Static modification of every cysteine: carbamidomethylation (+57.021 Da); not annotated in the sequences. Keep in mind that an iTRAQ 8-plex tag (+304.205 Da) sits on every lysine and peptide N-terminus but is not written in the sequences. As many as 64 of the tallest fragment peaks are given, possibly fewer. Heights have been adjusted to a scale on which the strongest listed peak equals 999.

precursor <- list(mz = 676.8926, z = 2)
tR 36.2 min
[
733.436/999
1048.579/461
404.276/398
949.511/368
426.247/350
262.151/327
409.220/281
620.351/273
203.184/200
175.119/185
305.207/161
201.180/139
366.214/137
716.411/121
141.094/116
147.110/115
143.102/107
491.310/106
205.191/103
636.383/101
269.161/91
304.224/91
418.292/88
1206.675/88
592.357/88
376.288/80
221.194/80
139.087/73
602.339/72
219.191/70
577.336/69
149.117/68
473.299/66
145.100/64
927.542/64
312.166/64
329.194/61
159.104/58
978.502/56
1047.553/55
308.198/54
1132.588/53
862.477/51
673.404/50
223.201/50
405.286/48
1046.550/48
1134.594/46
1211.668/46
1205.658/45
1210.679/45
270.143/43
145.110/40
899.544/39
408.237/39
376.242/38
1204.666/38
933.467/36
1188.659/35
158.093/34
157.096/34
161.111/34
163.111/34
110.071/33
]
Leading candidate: VSEPPLPPGR (99%)
Mods: only the fixed ones
Calculated monoisotopic mass: 1351.7767 Da
Mass error: -4.4 ppm
Intensity explained: 47%
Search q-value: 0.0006
Observed mass: 1351.771 Da
Order not shown by the fragments: P5-L6, P8-G9
Labelled peaks: 733.436: y7, 949.511: y9, 426.247: y4, 409.220: y4-NH3, 620.351: b3, 175.119: y1, 716.411: y7-NH3, 491.310: b2, 636.383: y6, 592.357: a3, 376.288: a1, 602.339: b3-H2O, 473.299: b2-H2O, 927.542: b6, 312.166: y3-NH3, 329.194: y3, 308.198: int(PPL), 862.477: y8, 899.544: a6, 408.237: y4-H2O, 158.093: y1-NH3

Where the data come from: Sample source (organism): Sus scrofa domesticus. Proteolysis: trypsin. The fragmentation method was HCD, and the measurements were made on Orbitrap Fusion.